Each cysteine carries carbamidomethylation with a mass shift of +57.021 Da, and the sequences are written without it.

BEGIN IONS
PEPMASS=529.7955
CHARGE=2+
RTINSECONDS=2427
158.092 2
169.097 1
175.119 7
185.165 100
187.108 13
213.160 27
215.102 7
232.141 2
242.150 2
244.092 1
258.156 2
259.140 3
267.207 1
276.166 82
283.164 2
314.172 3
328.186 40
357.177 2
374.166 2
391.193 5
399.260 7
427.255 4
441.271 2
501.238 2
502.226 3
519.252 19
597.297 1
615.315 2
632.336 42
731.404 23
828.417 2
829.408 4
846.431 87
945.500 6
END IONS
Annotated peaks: y1 175.119, y2 276.166, y3 391.193, y4 519.252, y5 632.336, y6 731.404, y7 846.431, y8 945.500, b2 213.160, b3 328.186, b4 427.255, y1-NH3 158.092, y2-H2O 258.156, y2-NH3 259.140, y3-NH3 374.166, y4-H2O 501.238, y4-NH3 502.226, y5-NH3 615.315, y7-H2O 828.417, y7-NH3 829.408, a2 185.165, a4 399.260, internal-VD-CO 187.108, internal-VD 215.102, internal-LQ 242.150, internal-QD 244.092, internal-VDV 314.172, internal-LQD 357.177
Leading candidate: LVDVLQDTR
Confidence in the match: 99%
Modified residues: none
Chemical formula: C45H79N13O16
Error: -0.3 ppm
Intensity explained: 98%
Bond coverage: 8 of 8
Source protein: Deoxyhypusine hydroxylase (DOHH, Q9BU89)
Position in protein: 74-82
Precursor neutral mass: 1057.576 Da
Residues whose order the peaks leave open: none

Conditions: Taxon: Homo sapiens. Spectra were acquired by HCD fragmentation.